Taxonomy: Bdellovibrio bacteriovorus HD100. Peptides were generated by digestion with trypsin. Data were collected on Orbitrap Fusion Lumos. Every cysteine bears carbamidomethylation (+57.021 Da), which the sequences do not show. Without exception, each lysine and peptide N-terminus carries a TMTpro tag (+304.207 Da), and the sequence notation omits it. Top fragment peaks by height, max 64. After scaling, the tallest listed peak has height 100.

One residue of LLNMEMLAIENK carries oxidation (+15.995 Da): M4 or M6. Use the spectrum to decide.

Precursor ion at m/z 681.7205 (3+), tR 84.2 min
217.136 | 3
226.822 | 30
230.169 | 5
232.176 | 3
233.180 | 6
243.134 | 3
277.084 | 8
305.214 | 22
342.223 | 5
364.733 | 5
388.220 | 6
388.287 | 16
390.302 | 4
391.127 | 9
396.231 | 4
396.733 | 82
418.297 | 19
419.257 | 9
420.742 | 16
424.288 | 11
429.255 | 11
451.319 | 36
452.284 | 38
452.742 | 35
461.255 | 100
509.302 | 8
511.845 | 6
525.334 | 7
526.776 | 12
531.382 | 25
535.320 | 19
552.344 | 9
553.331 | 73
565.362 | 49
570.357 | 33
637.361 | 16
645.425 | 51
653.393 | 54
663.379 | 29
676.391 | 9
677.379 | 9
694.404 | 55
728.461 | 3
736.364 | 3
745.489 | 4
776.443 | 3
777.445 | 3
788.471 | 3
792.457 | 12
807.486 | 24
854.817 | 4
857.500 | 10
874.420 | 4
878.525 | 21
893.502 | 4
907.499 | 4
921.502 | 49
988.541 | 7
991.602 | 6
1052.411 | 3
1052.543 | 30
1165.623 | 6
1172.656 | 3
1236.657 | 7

The modification is assigned to M4: LLNM[Oxidation]EMLAIENK. The modification must be on M4, not on M6, to fit b(4)+ at 792.457 and b(5)+ at 921.502.

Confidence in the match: very high, 99%
Ion assignments: y(3)+ at 694.404, b(3)+ at 645.425, b(5)+ at 921.502, y(2)+ at 565.362, y(1)+ at 451.319, b(6)+ at 1052.543, b(2)+ at 531.382, y(4)+ at 807.486, tag ion at 305.214, y(5)+ at 878.525, b(1)+ at 418.297, b(4)+ at 792.457, internal MLAI at 429.255, b(5)-CH4SO+ at 857.500, internal NM[Oxidation]E at 391.127, y(3)-H2O+ at 676.391, y(3)-NH3+ at 677.379, b(8)+ at 1236.657, b(6)-CH4SO+ at 988.541, y(6)+ at 991.602, b(7)+ at 1165.623, a(1)+ at 390.302, a(5)+ at 893.502, b(4)-CH4SO+ at 728.461